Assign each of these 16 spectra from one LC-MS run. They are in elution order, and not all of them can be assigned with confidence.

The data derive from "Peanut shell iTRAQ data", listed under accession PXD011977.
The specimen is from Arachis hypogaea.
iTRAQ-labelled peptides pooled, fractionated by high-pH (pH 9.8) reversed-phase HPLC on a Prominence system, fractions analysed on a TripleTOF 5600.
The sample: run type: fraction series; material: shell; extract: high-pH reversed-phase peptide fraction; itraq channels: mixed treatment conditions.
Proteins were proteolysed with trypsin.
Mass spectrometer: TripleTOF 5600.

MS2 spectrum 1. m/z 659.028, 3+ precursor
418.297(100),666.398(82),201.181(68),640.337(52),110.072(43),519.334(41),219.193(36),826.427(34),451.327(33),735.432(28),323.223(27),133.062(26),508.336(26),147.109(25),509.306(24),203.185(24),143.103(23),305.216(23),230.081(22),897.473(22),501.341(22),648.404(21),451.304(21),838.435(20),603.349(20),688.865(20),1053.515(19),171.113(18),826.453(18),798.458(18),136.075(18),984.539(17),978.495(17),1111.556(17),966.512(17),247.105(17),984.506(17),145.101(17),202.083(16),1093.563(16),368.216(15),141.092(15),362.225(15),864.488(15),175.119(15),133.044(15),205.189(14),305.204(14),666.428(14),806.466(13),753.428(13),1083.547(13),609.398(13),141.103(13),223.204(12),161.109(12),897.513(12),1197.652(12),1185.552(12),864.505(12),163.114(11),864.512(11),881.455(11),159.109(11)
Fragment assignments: 666.398 [y4] | 640.337 [b3] | 508.336 [y2] | 509.306 [b2] | 648.404 [y4-H2O] | 978.495 [b7-NH3] | 1093.563 [y9] | 753.428 [b4] | 609.398 [y3] | 864.512 [y6]
Best match: [iTRAQ8plex]-GFMIQGGDPTGTGK[iTRAQ8plex] picked at isotope +1
Assignment confidence: 0.95

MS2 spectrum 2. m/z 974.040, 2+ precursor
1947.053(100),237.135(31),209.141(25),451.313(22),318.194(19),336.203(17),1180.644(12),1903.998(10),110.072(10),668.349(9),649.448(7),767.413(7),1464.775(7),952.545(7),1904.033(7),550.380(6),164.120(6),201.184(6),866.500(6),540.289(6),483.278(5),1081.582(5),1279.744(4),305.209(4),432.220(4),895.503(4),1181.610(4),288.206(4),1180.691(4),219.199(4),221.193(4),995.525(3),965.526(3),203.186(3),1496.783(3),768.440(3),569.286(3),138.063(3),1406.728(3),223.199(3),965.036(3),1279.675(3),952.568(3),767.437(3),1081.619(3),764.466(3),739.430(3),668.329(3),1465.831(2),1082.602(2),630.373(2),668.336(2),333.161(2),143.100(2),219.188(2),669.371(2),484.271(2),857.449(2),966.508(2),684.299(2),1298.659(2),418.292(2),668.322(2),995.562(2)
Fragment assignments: 1947.053 [p] | 237.135 [b2] | 209.141 [a2] | 451.313 [y1] | 318.194 [b3-H2O] | 336.203 [b3] | 1180.644 [y8] | 110.072 [imm(H)] | 668.349 [b6] | 649.448 [y3] | 767.413 [b7] | 1464.775 [y11] | 952.545 [y6] | 550.380 [y2] | 866.500 [b8] | 540.289 [b5] | 483.278 [b4] | 1081.582 [y7] | 1279.744 [y9] | 305.209 [whole tag] | 432.220 [internal-VFGQ] | 995.525 [b9] | 965.526 [p-NH3²⁺] | 1496.783 [b14] | 965.036 [p-H2O²⁺]
Best match: HVVFGQVVEGMDVVK[iTRAQ8plex]
Assignment confidence: 0.99

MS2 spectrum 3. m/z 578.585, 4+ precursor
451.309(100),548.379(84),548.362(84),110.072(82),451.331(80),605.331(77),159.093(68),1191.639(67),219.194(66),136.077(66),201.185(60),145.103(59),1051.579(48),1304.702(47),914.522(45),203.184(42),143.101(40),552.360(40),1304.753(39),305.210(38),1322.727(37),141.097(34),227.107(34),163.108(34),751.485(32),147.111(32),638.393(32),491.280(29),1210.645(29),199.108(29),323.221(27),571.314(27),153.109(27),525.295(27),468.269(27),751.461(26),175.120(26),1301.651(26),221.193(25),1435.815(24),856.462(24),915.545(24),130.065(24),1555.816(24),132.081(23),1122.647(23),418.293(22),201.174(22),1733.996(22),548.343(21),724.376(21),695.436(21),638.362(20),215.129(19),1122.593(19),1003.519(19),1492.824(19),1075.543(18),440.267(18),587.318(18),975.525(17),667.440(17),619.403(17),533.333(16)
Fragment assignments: 451.309 [y1] | 548.379 [y2] | 110.072 [imm(H)] | 605.331 [b8²⁺] | 1191.639 [b8-H2O] | 136.077 [imm(Y)] | 1051.579 [b6] | 1304.702 [b9-H2O] | 914.522 [b5] | 305.210 [whole tag] | 1322.727 [b9] | 525.295 [b2] | 468.269 [b1] | 751.461 [b4] | 1435.815 [b10] | 1492.824 [b11] | 619.403 [y3]
Best match: [iTRAQ8plex]-YGLIYHASLIGQAAPK[iTRAQ8plex] picked at isotope +1
Assignment confidence: 0.80
Next best: [iTRAQ8plex]-YGLIYHASLIGQ[Deamidated]AAPK[iTRAQ8plex] [0.15]
The 1 Da shift has two readings: isotope or deamidation.

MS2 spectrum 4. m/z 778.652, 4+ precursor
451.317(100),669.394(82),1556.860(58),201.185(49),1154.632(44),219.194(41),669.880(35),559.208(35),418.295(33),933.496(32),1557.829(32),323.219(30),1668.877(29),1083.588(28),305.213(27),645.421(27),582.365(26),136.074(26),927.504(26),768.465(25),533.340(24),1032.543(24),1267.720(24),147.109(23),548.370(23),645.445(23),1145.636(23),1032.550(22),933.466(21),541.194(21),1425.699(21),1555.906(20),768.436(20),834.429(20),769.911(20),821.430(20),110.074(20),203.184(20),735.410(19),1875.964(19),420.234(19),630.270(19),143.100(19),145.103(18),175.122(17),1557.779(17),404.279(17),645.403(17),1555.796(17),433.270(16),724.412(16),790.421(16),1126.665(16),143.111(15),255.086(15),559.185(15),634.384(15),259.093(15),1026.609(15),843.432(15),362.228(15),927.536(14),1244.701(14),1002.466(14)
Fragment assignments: 451.317 [y1] | 669.394 [y3] | 1556.860 [b13] | 1154.632 [b9] | 669.880 [b11²⁺] | 418.295 [b1] | 305.213 [whole tag] | 582.365 [y2] | 768.465 [y4] | 1267.720 [b10] | 1425.699 [y11] | 834.429 [b14-H2O²⁺] | 769.911 [b13-H2O²⁺] | 110.074 [imm(H)] | 735.410 [b12²⁺] | 1555.796 [p²⁺] | 843.432 [b14²⁺] | 927.536 [b6]
Best match: [iTRAQ8plex]-LISGDHVGALAMSEPN[Deamidated]SGSDVVSMK[iTRAQ8plex] picked at isotope +1
Assignment confidence: 0.50
Next best: [iTRAQ8plex]-LISGDHVGALAMSEPNSGSDVVSMK[iTRAQ8plex] picked at isotope +2 [0.40]
The 1 Da shift has two readings: isotope or deamidation.

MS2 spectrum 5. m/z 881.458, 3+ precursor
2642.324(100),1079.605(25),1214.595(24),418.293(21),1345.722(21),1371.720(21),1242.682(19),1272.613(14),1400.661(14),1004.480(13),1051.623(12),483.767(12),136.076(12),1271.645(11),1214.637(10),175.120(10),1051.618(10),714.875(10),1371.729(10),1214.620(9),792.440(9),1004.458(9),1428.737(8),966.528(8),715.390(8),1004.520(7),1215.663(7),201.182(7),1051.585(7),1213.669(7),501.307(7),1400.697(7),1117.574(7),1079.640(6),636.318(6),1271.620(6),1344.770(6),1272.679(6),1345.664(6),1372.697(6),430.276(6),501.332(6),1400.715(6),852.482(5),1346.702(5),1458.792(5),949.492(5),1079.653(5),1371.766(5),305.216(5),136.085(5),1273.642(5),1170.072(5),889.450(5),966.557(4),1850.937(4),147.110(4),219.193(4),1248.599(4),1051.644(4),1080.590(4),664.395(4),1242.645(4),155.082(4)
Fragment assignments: 1079.605 [b6] | 1371.720 [b8] | 1242.682 [b7] | 1004.480 [y9] | 483.767 [b5²⁺] | 136.076 [imm(Y)] | 1271.645 [y12] | 175.120 [y1] | 1051.618 [a6] | 714.875 [b9²⁺] | 1214.620 [y11] | 792.440 [y7] | 1428.737 [b9] | 966.528 [b5] | 501.307 [y5] | 1400.697 [y13] | 1117.574 [y10] | 636.318 [y12²⁺] | 430.276 [y4] | 852.482 [b4] | 949.492 [b5-NH3] | 889.450 [y8] | 1850.937 [b13]
Best match: [iTRAQ8plex]-YRVENLYEGPLDD[Dehydrated]QYAAAIR
Assignment confidence: 0.85
Next best: [iTRAQ8plex]-YRVENLYEGPLD[Dehydrated]DQYAAAIR [0.05]
Localization is not certain.

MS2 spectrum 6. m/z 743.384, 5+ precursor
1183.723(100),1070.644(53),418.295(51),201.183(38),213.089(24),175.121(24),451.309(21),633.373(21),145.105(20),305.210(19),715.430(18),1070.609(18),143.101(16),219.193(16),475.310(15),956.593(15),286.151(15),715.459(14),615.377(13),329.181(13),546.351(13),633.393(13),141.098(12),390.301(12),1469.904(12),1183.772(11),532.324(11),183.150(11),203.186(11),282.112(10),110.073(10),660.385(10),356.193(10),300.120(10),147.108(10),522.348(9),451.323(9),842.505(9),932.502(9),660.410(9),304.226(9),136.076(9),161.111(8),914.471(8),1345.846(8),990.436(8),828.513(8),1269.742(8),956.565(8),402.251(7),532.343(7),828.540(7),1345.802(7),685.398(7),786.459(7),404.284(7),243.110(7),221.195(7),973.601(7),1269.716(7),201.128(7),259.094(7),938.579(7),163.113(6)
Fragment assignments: 418.295 [b1] | 305.210 [whole tag] | 475.310 [b2] | 615.377 [b4-H2O] | 546.351 [b3] | 633.393 [b4] | 390.301 [a1] | 110.073 [imm(H)] | 522.348 [y2] | 451.323 [y1] | 932.502 [b7] | 136.076 [imm(Y)] | 914.471 [b7-H2O] | 786.459 [y4]
Best match: [iTRAQ8plex]-LGASPDSIAN[Deamidated]GIPLEDFGHGHPDPNLTYAK[iTRAQ8plex]
Assignment confidence: 0.70
Next best: [iTRAQ8plex]-LGASPDSIANGIPLEDFGHGHPDPNLTYAK[iTRAQ8plex] picked at isotope +1 [0.15]
The 1 Da shift has two readings: isotope or deamidation.

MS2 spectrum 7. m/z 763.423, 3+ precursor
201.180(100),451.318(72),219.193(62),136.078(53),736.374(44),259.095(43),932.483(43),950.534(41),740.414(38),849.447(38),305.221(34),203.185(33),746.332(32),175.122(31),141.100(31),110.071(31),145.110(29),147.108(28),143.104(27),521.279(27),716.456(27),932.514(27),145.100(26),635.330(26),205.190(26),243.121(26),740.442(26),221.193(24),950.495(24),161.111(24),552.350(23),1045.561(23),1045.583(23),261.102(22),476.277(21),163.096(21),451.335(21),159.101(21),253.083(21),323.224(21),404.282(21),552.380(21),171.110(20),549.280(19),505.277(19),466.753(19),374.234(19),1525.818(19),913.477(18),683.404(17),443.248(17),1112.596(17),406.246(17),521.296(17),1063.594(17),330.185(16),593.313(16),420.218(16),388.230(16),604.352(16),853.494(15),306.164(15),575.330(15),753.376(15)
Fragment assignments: 451.318 [y1] | 736.374 [b4] | 740.414 [y4] | 849.447 [b5] | 521.279 [b2] | 932.514 [b6-H2O] | 635.330 [b3] | 950.495 [b6] | 1045.583 [b7-H2O] | 683.404 [y3] | 443.248 [internal-TIID] | 1112.596 [y8] | 1063.594 [b7]
Best match: [iTRAQ8plex]-TN[Deamidated]NTLTIIDSGIGMTK[iTRAQ8plex]
Assignment confidence: 0.85
Next best: [iTRAQ8plex]-TNN[Deamidated]TLTIIDSGIGMTK[iTRAQ8plex] [0.10]
Localization is not certain.

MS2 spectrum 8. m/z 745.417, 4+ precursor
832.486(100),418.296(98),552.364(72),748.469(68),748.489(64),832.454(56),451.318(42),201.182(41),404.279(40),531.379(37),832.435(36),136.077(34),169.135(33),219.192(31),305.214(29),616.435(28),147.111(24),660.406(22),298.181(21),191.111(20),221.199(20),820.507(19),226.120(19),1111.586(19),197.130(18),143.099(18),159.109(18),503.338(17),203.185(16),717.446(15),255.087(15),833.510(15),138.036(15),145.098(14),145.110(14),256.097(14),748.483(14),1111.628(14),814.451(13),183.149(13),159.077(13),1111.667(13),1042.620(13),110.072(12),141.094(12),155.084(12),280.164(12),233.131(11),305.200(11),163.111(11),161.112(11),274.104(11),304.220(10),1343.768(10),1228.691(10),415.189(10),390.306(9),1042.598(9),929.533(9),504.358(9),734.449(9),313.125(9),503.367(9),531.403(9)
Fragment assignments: 832.486 [b5] | 418.296 [b1] | 552.364 [y2] | 748.489 [y4] | 451.318 [y1] | 531.379 [b2] | 305.214 [whole tag] | 717.446 [b4] | 1111.628 [b8-H2O] | 814.451 [b5-H2O] | 274.104 [internal-GES] | 1228.691 [b9] | 390.306 [a1] | 1042.598 [b7] | 929.533 [b6]
Best match: [iTRAQ8plex]-LLEGDPLSVDQSALTGESLPVTK[iTRAQ8plex] picked at isotope +1
Assignment confidence: 0.85
Next best: [iTRAQ8plex]-LLEGDPLSVDQ[Deamidated]SALTGESLPVTK[iTRAQ8plex] [0.05]
The 1 Da shift has two readings: isotope or deamidation.

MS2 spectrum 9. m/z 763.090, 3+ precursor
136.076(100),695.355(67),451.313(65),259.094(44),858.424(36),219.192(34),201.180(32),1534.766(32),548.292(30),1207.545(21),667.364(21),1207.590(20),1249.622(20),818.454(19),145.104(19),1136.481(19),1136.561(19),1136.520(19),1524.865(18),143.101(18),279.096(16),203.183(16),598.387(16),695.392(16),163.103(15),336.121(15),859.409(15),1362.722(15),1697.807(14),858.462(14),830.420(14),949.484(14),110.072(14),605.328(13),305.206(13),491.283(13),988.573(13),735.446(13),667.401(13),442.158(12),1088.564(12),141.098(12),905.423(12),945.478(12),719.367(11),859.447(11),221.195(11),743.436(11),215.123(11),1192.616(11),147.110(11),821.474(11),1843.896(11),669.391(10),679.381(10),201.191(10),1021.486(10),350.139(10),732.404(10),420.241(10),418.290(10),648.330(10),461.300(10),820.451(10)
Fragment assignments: 136.076 [imm(Y)] | 451.313 [y1] | 818.454 [b5] | 858.462 [y4] | 988.573 [b7] | 945.478 [y5] | 743.436 [y3] | 461.300 [b2]
Best match: [iTRAQ8plex]-GVEEVLGLGALSDYEK[iTRAQ8plex]
Assignment confidence: 0.70

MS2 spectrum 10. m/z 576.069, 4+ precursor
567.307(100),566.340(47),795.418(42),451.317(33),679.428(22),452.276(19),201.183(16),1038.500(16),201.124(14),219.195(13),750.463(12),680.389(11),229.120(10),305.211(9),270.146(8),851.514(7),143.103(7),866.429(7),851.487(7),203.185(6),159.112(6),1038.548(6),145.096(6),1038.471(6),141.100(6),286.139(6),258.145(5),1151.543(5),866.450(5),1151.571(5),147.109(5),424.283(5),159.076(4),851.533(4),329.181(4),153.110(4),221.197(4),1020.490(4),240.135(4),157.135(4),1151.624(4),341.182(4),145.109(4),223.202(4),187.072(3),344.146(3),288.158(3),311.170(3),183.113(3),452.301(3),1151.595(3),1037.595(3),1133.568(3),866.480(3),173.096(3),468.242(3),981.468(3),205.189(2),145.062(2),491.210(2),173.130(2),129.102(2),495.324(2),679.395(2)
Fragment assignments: 567.307 [b2] | 566.340 [y2] | 795.418 [b4] | 451.317 [y1] | 679.428 [y3] | 452.276 [b1] | 1038.500 [b7] | 201.124 [internal-LS] | 750.463 [y4] | 680.389 [b3] | 305.211 [whole tag] | 851.514 [y5] | 286.139 [internal-N[Deamidated]GI] | 866.450 [b5] | 424.283 [a1] | 159.076 [internal-DA-CO] | 1020.490 [b7-H2O] | 187.072 [internal-DA] | 344.146 [internal-DID] | 183.113 [internal-LS-H2O] | 1151.595 [b8] | 1037.595 [y7] | 1133.568 [b8-H2O] | 981.468 [b6]
Best match: [iTRAQ8plex]-FDIDAN[Deamidated]GILSVTAIDK[iTRAQ8plex]
Assignment confidence: 0.99

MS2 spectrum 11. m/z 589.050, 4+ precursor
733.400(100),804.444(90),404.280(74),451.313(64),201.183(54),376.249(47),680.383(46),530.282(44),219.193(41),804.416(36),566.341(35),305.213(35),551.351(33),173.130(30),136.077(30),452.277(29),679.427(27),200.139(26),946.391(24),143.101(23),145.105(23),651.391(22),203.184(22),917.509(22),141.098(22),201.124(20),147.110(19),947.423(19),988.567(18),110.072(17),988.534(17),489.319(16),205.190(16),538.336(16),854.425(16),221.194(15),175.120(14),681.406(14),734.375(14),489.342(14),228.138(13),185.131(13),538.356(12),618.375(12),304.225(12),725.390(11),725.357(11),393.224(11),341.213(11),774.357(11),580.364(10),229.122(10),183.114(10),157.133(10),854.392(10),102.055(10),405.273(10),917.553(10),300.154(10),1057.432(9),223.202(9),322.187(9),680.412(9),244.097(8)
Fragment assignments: 404.280 [b1] | 680.383 [b3] | 530.282 [y4] | 305.213 [whole tag] | 551.351 [b2] | 946.391 [y8] | 110.072 [imm(H)] | 175.120 [y1] | 393.224 [y3] | 774.357 [y6] | 102.055 [imm(E)] | 1057.432 [y9-NH3] | 322.187 [y2]
Best match: [iTRAQ8plex]-VFEVSLADLQGDEDHAFR picked at isotope +1
Assignment confidence: 0.95

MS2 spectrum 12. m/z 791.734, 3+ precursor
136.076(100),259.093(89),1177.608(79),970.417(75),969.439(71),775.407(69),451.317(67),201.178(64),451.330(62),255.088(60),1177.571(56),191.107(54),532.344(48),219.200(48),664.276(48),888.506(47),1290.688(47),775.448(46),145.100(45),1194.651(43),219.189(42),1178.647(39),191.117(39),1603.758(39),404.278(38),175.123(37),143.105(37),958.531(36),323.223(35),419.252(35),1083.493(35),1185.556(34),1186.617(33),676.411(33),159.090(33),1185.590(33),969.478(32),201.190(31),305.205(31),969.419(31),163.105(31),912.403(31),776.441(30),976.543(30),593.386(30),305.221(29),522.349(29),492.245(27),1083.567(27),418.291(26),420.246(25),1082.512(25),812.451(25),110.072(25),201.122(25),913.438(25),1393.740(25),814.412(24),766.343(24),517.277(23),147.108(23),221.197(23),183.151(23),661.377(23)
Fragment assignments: 1177.608 [b8] | 970.417 [y9 iso1] | 1177.571 [y11-H2O] | 532.344 [b2] | 888.506 [b5] | 1290.688 [b9] | 958.531 [b6-NH3] | 419.252 [b1] | 969.419 [y9] | 912.403 [y8] | 492.245 [y4] | 1082.512 [y10] | 661.377 [b3]
Best match: [iTRAQ8plex]-NIENISSDILGFTGDESTR picked at isotope +1
Assignment confidence: 0.99

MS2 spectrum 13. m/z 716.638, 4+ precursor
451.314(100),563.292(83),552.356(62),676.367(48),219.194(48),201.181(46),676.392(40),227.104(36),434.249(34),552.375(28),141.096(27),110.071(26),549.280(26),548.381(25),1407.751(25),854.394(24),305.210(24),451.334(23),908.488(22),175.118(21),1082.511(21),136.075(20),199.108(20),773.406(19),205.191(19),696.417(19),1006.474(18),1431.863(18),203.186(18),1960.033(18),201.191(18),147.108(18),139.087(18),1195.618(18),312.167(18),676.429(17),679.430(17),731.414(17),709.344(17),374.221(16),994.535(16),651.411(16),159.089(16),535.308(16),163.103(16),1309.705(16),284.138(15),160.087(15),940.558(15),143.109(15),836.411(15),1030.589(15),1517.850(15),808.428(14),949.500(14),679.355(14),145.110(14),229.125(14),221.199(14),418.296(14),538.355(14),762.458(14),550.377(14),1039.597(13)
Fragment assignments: 451.314 [y1] | 434.249 [b1] | 552.375 [y2] | 110.071 [imm(H)] | 549.280 [b2] | 1407.751 [b10] | 305.210 [whole tag] | 908.488 [b14²⁺] | 1082.511 [b7] | 1195.618 [b8] | 836.411 [b5-H2O] | 1030.589 [y7-H2O] | 949.500 [b6-H2O] | 762.458 [y4-H2O]
Best match: [iTRAQ8plex]-EDFGTIDILVHSLANGPEVTK[iTRAQ8plex]
Assignment confidence: 0.90

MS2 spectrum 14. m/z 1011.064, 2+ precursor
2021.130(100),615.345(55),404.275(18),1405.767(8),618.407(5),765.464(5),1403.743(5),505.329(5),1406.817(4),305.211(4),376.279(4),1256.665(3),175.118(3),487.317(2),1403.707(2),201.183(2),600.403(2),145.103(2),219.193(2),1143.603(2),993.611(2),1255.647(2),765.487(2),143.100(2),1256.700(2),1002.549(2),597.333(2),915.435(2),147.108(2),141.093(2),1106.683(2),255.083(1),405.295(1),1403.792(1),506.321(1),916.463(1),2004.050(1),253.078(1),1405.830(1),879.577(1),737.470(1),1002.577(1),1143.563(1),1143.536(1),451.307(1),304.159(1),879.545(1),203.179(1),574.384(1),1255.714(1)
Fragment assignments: 2021.130 [p] | 615.345 [y5] | 404.275 [b1] | 618.407 [b3] | 505.329 [b2] | 305.211 [whole tag] | 376.279 [a1] | 1256.665 [y11] | 175.118 [y1] | 487.317 [b2-H2O] | 1403.707 [y12] | 600.403 [b3-H2O] | 993.611 [b6] | 765.487 [b4] | 1002.549 [p-NH3²⁺] | 597.333 [y5-H2O] | 915.435 [y8] | 1106.683 [b7] | 1143.563 [y10] | 304.159 [y2]
Best match: [iTRAQ8plex]-VTLFLN[Deamidated]LANDPTIER
Assignment confidence: 0.85

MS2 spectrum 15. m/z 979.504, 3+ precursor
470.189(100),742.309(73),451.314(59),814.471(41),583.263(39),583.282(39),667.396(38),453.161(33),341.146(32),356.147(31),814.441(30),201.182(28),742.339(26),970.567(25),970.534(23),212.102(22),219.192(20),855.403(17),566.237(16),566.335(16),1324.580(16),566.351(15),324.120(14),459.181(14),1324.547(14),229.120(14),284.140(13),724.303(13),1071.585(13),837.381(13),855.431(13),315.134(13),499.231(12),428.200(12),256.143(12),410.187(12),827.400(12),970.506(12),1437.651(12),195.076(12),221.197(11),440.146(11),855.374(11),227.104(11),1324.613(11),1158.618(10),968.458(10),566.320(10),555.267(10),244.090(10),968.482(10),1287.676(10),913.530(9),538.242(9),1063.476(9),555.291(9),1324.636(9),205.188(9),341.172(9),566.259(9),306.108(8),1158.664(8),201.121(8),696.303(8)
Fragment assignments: 470.189 [b4] | 451.314 [y1] | 814.471 [y4] | 583.263 [b5] | 667.396 [y3] | 453.161 [b4-NH3] | 341.146 [b3] | 356.147 [internal-PEE] | 970.567 [y6] | 212.102 [b2] | 566.237 [b5-NH3] | 1324.580 [b13] | 566.351 [y2] | 324.120 [b3-NH3] | 229.120 [internal-DI] | 284.140 [internal-PW] | 1071.585 [y7] | 499.231 [internal-PWGSA] | 256.143 [internal-PW-CO] | 1437.651 [b14] | 195.076 [b2-NH3] | 227.104 [internal-PE] | 1158.618 [y8] | 1287.676 [y9] | 913.530 [y5] | 1063.476 [b10-H2O]
Best match: NPEEIPWGSAGADIIVESTGVFTDK[iTRAQ8plex]
Assignment confidence: 0.99

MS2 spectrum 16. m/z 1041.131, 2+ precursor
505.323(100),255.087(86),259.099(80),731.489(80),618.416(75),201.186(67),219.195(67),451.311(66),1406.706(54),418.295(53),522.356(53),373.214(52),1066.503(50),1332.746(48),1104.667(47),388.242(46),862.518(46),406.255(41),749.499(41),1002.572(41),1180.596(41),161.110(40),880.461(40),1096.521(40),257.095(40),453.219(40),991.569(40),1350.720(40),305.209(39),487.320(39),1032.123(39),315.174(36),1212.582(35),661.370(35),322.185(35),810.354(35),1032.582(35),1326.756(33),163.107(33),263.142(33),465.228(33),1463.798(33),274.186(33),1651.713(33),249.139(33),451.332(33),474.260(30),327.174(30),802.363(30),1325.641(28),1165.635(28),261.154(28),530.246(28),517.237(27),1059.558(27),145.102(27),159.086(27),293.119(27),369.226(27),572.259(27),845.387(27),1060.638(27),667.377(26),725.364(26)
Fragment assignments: 505.323 [b2] | 731.489 [b4] | 618.416 [b3] | 451.311 [y1] | 522.356 [y2] | 1332.746 [y9-H2O] | 1104.667 [b7] | 862.518 [b5] | 406.255 [b1] | 991.569 [b6] | 305.209 [whole tag] | 487.320 [b2-H2O] | 1032.123 [p-H2O²⁺]
Best match: [iTRAQ8plex]-TVLIMELIN[Deamidated]NIAK[iTRAQ8plex]
Assignment confidence: 0.60
Next best: [iTRAQ8plex]-TVLIMELINNIAK[iTRAQ8plex] picked at isotope +1 [0.30]
The 1 Da shift has two readings: isotope or deamidation.